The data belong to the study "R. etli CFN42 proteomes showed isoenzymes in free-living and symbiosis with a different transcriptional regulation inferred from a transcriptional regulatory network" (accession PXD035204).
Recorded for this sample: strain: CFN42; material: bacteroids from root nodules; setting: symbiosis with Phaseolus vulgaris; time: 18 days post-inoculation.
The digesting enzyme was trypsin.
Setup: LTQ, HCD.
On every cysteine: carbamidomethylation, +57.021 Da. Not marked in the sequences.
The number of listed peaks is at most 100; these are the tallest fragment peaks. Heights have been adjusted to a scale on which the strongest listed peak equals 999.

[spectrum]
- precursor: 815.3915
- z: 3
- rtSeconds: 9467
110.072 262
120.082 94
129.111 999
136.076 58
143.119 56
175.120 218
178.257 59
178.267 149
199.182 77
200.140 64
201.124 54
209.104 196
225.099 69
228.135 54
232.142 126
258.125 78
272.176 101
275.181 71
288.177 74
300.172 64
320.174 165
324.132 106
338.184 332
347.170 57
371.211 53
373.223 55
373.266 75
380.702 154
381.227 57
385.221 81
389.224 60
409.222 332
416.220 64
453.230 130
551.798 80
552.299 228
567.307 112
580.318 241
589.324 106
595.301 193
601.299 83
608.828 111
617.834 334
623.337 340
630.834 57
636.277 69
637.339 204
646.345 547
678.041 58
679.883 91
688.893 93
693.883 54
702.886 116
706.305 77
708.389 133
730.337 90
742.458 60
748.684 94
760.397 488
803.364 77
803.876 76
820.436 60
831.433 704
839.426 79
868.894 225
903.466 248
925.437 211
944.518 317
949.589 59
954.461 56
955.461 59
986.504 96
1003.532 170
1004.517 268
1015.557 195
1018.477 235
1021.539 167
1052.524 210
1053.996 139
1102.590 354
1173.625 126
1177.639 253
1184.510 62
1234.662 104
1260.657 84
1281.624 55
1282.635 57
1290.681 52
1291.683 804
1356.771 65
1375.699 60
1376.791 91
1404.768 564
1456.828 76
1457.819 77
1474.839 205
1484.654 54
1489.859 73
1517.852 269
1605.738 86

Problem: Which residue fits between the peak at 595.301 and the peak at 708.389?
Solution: The separation is 113.088, consistent with leucine or isoleucine (L/I) at residue mass 113.084.

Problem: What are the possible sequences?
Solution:
1. LSHAWLMDDDSASAIAHAVMFR, 99%

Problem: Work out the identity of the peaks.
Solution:
- 175.120: y1
- 453.230: y3
- 552.299: y4
- 623.337: y5
- 760.397: y6
- 380.702: y6^2
- 831.433: y7
- 416.220: y7^2
- 944.518: y8
- 1015.557: y9
- 1102.590: y10
- 551.798: y10^2
- 1173.625: y11
- 1260.657: y12
- 630.834: y12^2
- 1605.738: y15
- 868.894: y16^2
- 925.437: y17^2
- 1018.477: y18^2
- 1053.996: y19^2
- 748.684: y20^3
- 201.124: b2
- 338.184: b3
- 409.222: b4
- 595.301: b5
- 708.389: b6
- 839.426: b7
- 954.461: b8
- 1184.510: b10
- 636.277: b11^2
- 320.174: b3-18
- 706.305: b13-18^2
- 381.227: a4
- 567.307: a5
- 209.104: internal HA
- 225.099: internal SH
- 258.125: internal AW
- 272.176: internal WL-28
- 300.172: internal WL
- 371.211: internal AWL
- 110.072: imm(H)
- 120.082: imm(F)
- 955.461: b8 isotope